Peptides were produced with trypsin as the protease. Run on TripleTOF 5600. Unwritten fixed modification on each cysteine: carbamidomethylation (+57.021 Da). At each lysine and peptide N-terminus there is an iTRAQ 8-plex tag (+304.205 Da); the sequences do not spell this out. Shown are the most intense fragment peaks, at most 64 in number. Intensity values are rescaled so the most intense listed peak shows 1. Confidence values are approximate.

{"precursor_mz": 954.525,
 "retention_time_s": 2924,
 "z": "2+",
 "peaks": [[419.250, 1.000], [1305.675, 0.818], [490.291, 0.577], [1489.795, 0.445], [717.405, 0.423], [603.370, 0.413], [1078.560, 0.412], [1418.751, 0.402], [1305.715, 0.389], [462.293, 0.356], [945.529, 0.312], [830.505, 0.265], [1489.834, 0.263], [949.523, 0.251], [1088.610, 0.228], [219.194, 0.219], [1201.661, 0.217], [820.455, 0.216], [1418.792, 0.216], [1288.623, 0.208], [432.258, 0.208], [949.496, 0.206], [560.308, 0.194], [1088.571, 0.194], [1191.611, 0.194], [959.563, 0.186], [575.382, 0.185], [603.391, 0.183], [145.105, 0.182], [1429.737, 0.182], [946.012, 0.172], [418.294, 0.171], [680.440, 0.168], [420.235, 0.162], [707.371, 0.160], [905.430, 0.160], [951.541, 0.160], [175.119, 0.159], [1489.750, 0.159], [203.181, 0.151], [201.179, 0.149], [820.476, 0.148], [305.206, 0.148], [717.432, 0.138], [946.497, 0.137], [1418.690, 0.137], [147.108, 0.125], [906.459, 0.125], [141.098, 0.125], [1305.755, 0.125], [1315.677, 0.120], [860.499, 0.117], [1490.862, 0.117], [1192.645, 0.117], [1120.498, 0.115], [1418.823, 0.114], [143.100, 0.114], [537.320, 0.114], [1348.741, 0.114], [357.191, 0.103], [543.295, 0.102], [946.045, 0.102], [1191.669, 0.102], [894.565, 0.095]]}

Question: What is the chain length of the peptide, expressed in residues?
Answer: 14 amino acid residues.

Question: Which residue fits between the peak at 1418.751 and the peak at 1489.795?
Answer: gap=71.044; residue=alanine (A); residue mass=71.037

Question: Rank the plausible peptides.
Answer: NAINIEELFQGISR, high

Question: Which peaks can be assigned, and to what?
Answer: 175.119 y(1), 419.250 b(1), 432.258 y(4), 462.293 a(2), 490.291 b(2), 543.295 y(5)-NH3, 560.308 y(5), 575.382 a(3), 603.370 b(3), 707.371 y(6), 717.432 b(4), 820.476 y(7), 830.505 b(5), 945.529 precursor-H2O^2, 946.012 precursor-NH3^2, 949.523 y(8), 959.563 b(6), 1078.560 y(9), 1088.571 b(7), 1201.661 b(8), 1305.675 y(11), 1348.741 b(9), 1418.751 y(12), 1489.795 y(13)

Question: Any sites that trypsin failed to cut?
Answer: No missed cleavages.

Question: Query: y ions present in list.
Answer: y1, y4, y5, y6, y7, y8, y9, y11, y12 and y13.

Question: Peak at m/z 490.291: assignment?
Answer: You are looking at b(2) at m/z 490.291, which corresponds to the first 2 residues (NA), charge 1+.